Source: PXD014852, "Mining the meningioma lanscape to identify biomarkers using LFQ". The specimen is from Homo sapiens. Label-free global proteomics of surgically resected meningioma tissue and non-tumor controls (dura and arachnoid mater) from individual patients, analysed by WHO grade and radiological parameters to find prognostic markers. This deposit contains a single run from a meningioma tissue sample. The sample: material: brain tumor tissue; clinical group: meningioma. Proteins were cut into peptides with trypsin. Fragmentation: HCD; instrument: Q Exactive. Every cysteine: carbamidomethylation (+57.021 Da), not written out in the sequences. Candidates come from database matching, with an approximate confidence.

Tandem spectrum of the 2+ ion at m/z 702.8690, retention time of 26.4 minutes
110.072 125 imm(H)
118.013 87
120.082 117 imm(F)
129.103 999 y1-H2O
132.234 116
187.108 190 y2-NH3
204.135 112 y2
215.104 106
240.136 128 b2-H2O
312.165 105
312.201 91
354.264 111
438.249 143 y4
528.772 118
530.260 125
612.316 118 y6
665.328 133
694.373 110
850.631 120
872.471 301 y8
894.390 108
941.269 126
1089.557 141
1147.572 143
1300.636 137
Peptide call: KEFQLFSSPHGK
Est. probability: 90%
PTMs: none
Error: +2.6 ppm
Bonds covered: 4 of 11
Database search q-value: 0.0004
Source protein: Serotransferrin (TF, P02787)
Position in protein: 299-310
Neutral mass: 1403.723 Da
Specificity: one end was not made by the enzyme